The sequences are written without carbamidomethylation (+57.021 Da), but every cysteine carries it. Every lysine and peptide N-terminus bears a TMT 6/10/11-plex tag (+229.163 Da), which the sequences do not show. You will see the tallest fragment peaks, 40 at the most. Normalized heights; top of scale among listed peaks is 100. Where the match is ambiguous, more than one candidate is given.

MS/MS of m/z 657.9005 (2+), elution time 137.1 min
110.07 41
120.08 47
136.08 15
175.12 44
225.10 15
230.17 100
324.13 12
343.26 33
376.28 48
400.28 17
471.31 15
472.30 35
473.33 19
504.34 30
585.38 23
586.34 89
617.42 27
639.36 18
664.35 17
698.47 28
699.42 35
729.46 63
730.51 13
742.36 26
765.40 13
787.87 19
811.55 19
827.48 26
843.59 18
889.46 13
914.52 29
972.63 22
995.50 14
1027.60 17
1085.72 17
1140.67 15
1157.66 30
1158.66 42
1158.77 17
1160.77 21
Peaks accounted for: 175.12 = y1, 729.46 = y6, 400.28 = b2, 471.31 = b3, 586.34 = b4, 699.42 = b5, 827.48 = b6, 914.52 = b7, 1027.60 = b8, 1140.67 = b9, 230.17 = whole tag
Top hit: GLADIQSLLR, probability 99%
Modified residues: only the fixed ones | Chemical formula: C55[13C]4H104N15[15N]O17 | Calculated mass: 1313.7870 Da | Mass error: -0.4 ppm | Bonds covered: 8 of 9 | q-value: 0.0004 | Protein match: Spectrin alpha, erythrocytic 1 (SPTA1, A0ABI7X200) | Residues whose order the peaks leave open: G1-L2

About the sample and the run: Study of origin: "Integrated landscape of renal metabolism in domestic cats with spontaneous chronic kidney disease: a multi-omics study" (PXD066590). The sample analysed here came from Felis catus. Conditions of this sample: material: kidney medulla. Proteins were subjected to digestion with trypsin. The mass spectrometer was Orbitrap Fusion Lumos.